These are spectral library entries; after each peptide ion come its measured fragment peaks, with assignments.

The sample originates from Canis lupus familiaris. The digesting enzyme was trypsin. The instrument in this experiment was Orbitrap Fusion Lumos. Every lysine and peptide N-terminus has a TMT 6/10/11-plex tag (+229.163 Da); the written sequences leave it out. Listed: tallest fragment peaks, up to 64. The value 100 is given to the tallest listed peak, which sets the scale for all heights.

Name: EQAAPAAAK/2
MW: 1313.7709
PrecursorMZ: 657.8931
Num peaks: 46
101.311 4
109.504 5
109.698 6
125.645 6
137.805 7
147.954 8
147.963 15
147.973 34
147.982 17
147.991 9
148.009 7
149.333 6
154.946 8
160.006 6
178.543 7
180.112 6
191.264 6
201.652 7
230.170 59 tag ion
246.674 8
311.172 9 internal-AAPA
359.214 29 b1
376.276 31 y1
447.314 13 y2
459.277 15 a2
487.273 45 b2
518.351 25 y3
521.988 10
530.312 10 a3
558.310 62 b3
589.391 11 y4
601.353 25 a4
617.914 16
626.536 8
629.347 65 b4
686.442 100 y5
757.482 24 y6
797.441 16 b6
828.516 18 y7
868.470 11 b7
900.430 9
956.573 12 y8
1085.612 12
1156.626 35
1159.666 38
1296.737 9
ID confidence: confident, 99%